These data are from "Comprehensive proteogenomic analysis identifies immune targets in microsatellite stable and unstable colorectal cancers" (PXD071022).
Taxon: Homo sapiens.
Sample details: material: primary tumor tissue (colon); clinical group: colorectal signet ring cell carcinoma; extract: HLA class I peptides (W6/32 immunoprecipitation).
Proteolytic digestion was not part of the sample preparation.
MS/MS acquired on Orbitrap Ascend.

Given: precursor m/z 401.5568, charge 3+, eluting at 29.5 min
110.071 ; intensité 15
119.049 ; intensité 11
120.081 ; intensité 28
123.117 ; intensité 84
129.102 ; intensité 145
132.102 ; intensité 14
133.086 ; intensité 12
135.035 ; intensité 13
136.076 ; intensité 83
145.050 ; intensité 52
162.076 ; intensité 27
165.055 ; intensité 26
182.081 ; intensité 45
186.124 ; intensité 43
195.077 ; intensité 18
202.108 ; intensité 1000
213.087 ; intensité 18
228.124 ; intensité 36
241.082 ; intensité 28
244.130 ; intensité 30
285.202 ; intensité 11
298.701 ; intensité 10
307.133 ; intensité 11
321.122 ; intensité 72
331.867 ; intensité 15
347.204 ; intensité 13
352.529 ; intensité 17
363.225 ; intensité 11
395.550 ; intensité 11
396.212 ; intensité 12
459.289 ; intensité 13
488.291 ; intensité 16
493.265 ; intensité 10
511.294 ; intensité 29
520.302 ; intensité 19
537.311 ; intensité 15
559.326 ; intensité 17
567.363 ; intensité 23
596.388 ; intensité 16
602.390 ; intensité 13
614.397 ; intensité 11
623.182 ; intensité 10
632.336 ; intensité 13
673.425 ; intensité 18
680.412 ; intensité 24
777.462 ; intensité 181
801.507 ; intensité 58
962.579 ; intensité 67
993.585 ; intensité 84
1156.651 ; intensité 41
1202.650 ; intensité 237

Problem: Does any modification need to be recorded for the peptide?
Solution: Yes (cyclisation to pyroglutamate on the N-terminus).

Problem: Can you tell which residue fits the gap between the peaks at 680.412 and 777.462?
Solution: Delta = 97.050; match: proline (P) (residue mass 97.053).

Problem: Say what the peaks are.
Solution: 182.08 -> y1 | 396.21 -> y3 | 680.41 -> y5 | 777.46 -> y6 | 962.58 -> y8 | 241.08 -> b2 | 511.29 -> b9++ | 537.31 -> y9-H2O++ | 213.09 -> a2 | 395.55 -> precursor-H2O+++ | 1202.65 -> precursor | 136.08 -> immonium Y

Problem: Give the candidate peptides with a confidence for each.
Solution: [Gln->pyro-Glu]-QEGKPKRTLY
ID confidence: 99%
Alternatives: none

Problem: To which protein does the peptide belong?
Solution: WD repeat-containing protein 82 (WDR82, Q6UXN9), residues 51 to 60.

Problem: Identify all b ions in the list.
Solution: b2 and b9.

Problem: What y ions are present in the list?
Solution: y1, y3, y5, y6 and y8.